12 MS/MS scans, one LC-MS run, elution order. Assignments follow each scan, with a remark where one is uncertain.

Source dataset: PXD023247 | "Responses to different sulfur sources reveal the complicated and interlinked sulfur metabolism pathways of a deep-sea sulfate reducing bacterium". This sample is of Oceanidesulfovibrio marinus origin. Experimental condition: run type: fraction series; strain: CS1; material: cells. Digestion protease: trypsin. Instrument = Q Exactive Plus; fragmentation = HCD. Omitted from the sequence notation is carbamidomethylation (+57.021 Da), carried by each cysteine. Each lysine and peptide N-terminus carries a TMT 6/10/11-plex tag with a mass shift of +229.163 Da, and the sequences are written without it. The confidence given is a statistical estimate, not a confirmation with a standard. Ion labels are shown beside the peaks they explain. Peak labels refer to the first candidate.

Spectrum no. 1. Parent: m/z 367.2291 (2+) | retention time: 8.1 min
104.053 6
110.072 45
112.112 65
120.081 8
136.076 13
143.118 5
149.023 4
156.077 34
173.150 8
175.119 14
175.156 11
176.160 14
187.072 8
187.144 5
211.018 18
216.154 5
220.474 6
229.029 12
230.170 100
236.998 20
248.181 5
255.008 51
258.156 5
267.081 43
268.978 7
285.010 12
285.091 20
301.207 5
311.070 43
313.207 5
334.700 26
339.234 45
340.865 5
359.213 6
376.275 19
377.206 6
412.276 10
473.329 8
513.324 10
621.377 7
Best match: none found

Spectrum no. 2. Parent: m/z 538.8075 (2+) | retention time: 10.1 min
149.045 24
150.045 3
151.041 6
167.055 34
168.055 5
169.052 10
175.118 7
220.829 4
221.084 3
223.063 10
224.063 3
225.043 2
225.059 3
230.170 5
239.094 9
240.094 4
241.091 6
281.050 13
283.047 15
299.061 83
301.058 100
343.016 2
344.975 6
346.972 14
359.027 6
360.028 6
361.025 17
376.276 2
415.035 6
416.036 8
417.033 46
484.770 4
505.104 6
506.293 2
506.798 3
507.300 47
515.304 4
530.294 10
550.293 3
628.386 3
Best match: no reliable match

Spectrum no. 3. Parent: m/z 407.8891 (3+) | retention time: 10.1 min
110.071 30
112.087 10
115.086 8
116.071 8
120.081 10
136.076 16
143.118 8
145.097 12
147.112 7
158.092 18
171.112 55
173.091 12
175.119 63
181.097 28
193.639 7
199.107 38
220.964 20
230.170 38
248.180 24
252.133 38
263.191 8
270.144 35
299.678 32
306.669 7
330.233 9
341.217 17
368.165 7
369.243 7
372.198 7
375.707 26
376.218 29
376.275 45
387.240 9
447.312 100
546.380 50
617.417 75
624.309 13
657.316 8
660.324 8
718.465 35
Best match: no reliable match

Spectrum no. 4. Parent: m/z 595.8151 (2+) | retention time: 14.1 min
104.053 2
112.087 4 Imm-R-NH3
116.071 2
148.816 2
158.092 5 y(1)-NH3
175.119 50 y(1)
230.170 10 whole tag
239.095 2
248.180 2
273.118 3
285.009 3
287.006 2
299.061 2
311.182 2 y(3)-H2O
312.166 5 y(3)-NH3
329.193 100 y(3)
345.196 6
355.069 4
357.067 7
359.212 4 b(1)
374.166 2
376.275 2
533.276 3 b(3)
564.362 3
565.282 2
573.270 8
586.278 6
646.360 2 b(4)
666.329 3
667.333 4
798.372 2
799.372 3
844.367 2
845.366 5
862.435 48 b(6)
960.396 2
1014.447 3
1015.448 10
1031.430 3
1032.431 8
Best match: ESSLTDPGR 0.45

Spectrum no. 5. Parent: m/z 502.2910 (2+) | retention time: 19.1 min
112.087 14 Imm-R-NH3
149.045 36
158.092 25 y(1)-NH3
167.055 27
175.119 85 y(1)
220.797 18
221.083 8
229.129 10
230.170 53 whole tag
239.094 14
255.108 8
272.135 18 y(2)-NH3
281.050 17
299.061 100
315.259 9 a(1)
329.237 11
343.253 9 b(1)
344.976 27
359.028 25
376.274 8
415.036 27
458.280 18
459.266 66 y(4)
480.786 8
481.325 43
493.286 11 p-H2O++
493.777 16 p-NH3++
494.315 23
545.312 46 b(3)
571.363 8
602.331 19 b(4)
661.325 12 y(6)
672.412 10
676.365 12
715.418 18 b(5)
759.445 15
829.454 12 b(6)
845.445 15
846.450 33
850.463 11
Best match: LSDGLNR 0.50

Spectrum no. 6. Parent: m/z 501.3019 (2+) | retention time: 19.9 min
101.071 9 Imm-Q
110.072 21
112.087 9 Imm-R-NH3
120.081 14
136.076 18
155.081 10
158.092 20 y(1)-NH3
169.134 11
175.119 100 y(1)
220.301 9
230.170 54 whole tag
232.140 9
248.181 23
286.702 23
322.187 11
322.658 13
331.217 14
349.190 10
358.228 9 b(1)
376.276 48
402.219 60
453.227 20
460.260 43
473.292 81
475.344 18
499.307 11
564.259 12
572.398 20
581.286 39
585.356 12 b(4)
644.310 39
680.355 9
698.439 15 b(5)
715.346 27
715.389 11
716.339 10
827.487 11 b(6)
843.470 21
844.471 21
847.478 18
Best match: QGLGLER 0.60

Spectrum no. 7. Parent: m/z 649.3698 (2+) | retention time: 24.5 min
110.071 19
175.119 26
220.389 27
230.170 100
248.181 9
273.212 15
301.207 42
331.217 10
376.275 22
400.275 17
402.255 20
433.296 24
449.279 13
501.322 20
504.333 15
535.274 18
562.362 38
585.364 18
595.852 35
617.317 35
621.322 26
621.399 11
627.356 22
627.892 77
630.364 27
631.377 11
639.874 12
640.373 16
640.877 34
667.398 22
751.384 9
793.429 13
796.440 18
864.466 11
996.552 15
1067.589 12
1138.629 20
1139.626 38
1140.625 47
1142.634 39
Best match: no peptide assigned
A peptide near this m/z would explain some peaks: ATVEYAGK (2+, m/z 648.88): y(1) 376.275, b(2) 402.255, y(2) 433.296, b(3) 501.322, y(3) 504.333, b(4) 630.364, y(4) 667.398, b(5) 793.429, y(5) 796.440, b(6) 864.466, y(7) 996.552

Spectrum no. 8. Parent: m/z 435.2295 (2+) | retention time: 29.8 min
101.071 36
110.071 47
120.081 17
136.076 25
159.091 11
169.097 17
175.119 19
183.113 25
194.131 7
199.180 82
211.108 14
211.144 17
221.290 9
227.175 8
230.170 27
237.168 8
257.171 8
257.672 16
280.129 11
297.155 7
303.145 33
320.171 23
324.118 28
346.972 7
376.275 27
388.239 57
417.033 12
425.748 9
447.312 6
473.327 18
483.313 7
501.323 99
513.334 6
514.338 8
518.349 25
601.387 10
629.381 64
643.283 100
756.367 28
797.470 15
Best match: none found

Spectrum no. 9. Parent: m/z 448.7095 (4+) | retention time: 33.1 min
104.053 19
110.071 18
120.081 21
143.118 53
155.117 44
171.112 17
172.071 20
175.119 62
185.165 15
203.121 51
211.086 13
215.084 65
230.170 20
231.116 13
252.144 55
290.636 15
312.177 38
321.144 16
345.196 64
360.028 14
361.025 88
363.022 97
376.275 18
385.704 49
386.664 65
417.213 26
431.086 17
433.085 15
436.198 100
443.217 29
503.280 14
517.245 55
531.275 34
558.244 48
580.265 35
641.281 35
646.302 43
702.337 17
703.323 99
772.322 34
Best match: unidentified

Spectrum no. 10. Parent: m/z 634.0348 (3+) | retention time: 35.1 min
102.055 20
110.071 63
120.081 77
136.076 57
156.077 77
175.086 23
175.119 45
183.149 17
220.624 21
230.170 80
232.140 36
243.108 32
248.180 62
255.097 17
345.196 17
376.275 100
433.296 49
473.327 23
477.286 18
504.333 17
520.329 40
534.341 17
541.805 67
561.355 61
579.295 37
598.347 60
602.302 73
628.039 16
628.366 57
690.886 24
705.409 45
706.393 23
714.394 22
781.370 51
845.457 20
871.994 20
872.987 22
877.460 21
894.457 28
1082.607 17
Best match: none found

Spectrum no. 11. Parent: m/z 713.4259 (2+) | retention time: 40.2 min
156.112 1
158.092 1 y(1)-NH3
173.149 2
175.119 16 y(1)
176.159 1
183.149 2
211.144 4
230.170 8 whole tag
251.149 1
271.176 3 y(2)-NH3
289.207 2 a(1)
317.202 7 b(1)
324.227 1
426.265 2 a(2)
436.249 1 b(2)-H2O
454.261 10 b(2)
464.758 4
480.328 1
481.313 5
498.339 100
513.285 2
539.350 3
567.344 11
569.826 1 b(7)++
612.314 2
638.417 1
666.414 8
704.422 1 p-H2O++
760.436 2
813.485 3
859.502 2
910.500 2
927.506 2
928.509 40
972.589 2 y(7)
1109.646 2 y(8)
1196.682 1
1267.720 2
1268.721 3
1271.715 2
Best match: SHRQLMRLR 0.70

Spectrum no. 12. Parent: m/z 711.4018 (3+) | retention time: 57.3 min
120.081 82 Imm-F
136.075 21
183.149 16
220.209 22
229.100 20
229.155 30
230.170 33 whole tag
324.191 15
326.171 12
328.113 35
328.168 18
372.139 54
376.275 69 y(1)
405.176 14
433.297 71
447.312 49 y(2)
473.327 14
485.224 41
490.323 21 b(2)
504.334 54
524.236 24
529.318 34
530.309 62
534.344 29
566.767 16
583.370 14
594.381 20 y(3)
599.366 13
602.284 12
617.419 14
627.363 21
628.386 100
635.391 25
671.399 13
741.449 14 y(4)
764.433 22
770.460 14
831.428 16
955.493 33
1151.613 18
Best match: FLPTDNDFVIFFAK 0.70